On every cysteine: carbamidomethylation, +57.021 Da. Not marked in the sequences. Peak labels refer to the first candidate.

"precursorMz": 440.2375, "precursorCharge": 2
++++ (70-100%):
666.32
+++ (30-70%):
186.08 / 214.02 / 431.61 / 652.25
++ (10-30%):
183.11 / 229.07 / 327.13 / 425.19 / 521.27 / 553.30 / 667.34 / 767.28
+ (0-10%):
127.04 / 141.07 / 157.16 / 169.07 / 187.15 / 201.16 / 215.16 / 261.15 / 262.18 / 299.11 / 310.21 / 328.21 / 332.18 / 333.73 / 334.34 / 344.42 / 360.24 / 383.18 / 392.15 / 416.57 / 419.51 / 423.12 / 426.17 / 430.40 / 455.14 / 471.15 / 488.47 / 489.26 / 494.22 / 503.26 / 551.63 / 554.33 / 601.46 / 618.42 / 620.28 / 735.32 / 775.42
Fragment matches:
425.19  y3 +YSR
553.30  y4 +Q
666.32  y5 +L
333.73  y5^2+
214.02  b2 +NV
327.13  b3 +L
455.14  b4 +Q
186.08  a2
299.11  a3
431.61  parent-H2O^2+
426.17  y3 isotope
554.33  y4 isotope
667.34  y5 isotope
Possible identities:
- NVLQYSR (confidence 0.99)
Elemental formula: C38H62N12O12
Theoretical neutral mass: 878.4610 Da
Precursor error: -0.6 ppm
Intensity explained: 60%
Backbone bonds with an ion: 3 of 6
Precursor neutral mass: 878.460 Da
Residues whose order the peaks leave open: N1-V2, Y5-R7

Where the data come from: The biological material was derived from Trypanosoma brucei brucei TREU927. The sample: strain: TREU927; material: affinity-purified mitoribosomal small subunit assembly intermediate. The peptides come from proteins digested with trypsin. Acquired on LTQ Orbitrap Elite. The fragment scans are low resolution (about ±0.5 m/z).